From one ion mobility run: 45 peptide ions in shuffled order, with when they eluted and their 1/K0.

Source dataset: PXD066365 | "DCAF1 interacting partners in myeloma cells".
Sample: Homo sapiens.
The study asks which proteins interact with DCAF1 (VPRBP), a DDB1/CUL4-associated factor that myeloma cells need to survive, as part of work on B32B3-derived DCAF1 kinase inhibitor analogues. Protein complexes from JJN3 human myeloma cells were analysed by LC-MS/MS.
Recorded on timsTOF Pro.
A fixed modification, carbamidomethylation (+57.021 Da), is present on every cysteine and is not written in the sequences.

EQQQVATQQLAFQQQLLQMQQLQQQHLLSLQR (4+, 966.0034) RT 101.6 min; 1/K0 = 1.108
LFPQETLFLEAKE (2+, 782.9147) RT 95.1 min; 1/K0 = 1.030
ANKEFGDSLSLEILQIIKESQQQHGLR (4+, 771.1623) RT 103.4 min; 1/K0 = 0.981
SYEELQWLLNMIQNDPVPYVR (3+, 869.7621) RT 118.6 min; 1/K0 = 0.953
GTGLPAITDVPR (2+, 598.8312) RT 71.8 min; 1/K0 = 0.882
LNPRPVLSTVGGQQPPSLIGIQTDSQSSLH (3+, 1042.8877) RT 89.8 min; 1/K0 = 1.048
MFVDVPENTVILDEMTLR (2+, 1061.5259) RT 107.5 min; 1/K0 = 1.203
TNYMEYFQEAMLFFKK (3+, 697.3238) RT 111.6 min; 1/K0 = 0.923
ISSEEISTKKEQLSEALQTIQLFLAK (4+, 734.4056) RT 108.5 min; 1/K0 = 0.962
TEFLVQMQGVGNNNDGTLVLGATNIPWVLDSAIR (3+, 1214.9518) RT 115.1 min; 1/K0 = 1.137
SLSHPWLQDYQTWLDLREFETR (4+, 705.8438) RT 103.2 min; 1/K0 = 0.923
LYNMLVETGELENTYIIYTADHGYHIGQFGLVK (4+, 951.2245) RT 110.4 min; 1/K0 = 1.076
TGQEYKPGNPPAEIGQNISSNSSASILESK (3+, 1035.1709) RT 75.8 min; 1/K0 = 1.038
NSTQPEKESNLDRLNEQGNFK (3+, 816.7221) RT 47.8 min; 1/K0 = 0.990
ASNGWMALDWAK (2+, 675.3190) RT 92.4 min; 1/K0 = 0.926
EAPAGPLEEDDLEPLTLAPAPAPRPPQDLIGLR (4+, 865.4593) RT 104.0 min; 1/K0 = 1.007
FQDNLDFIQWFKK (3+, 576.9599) RT 100.8 min; 1/K0 = 0.843
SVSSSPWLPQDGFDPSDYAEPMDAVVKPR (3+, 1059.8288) RT 101.2 min; 1/K0 = 1.098
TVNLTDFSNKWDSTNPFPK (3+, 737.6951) RT 92.2 min; 1/K0 = 0.897
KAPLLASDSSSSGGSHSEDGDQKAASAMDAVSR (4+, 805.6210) RT 52.2 min; 1/K0 = 0.997
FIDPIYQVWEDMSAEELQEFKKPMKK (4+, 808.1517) RT 109.3 min; 1/K0 = 0.940
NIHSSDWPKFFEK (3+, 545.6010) RT 68.6 min; 1/K0 = 0.844
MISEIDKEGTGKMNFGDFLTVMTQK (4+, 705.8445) RT 98.4 min; 1/K0 = 0.956
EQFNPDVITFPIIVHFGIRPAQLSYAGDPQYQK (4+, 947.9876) RT 108.5 min; 1/K0 = 1.076
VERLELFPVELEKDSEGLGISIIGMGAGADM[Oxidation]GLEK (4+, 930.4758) RT 110.3 min; 1/K0 = 1.160
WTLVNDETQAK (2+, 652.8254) RT 58.1 min; 1/K0 = 0.926
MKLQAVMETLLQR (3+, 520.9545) RT 95.1 min; 1/K0 = 0.795
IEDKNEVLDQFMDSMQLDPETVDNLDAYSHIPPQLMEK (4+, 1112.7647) RT 110.0 min; 1/K0 = 0.988
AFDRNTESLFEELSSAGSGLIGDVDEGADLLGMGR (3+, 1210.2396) RT 118.7 min; 1/K0 = 1.142
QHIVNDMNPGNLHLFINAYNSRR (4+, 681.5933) RT 81.2 min; 1/K0 = 0.894
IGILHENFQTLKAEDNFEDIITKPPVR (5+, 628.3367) RT 94.1 min; 1/K0 = 0.929
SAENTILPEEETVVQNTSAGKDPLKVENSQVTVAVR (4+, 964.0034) RT 89.0 min; 1/K0 = 0.958
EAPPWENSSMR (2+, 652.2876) RT 57.4 min; 1/K0 = 0.887
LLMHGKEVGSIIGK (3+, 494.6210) RT 52.8 min; 1/K0 = 0.798
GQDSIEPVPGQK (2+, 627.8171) RT 41.6 min; 1/K0 = 0.897
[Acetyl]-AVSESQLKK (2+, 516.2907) RT 37.5 min; 1/K0 = 0.852
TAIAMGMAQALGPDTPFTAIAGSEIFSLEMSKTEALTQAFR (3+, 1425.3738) RT 118.2 min; 1/K0 = 1.217
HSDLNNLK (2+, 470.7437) RT 38.7 min; 1/K0 = 0.773
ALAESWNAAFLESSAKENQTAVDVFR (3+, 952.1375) RT 98.6 min; 1/K0 = 1.013
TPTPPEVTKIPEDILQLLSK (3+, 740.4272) RT 111.4 min; 1/K0 = 0.904
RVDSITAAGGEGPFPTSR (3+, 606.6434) RT 59.1 min; 1/K0 = 0.795
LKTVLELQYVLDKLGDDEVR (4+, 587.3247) RT 101.6 min; 1/K0 = 0.886
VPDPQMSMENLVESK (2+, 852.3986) RT 83.1 min; 1/K0 = 1.092
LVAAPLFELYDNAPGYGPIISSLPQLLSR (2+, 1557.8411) RT 118.7 min; 1/K0 = 1.490
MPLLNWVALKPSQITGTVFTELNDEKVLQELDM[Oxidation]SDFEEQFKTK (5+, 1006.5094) RT 114.2 min; 1/K0 = 1.150